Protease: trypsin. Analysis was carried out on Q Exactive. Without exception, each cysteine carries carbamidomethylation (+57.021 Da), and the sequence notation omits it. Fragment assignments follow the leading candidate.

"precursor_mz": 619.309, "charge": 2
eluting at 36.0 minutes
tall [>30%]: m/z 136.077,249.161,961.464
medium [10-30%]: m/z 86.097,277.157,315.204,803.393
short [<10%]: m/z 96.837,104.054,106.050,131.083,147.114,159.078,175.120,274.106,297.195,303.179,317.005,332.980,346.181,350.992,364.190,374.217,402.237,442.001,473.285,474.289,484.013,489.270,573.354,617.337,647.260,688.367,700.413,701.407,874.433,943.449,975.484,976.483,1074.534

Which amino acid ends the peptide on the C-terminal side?
Lysine, K.

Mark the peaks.
mz,ion
86.097,imm L/I
131.083,int. SA-CO
136.077,imm Y
147.114,y1
159.078,int. SA
249.161,a2
274.106,int. SAD
277.157,b2
297.195,y3-H2O
315.204,y3
346.181,b3-H2O
364.190,b3
402.237,y4
489.270,y5
688.367,y7
803.393,y8
874.433,y9
943.449,y10-H2O
961.464,y10

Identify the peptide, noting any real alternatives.
YISADAQSSPAK, probability 99%

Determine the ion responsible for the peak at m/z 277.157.
m/z 277.157 is assigned as b2, that is, the first 2 residues (YI), charge 1+.

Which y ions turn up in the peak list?
y1, y3, y4, y5, y7, y8, y9 and y10.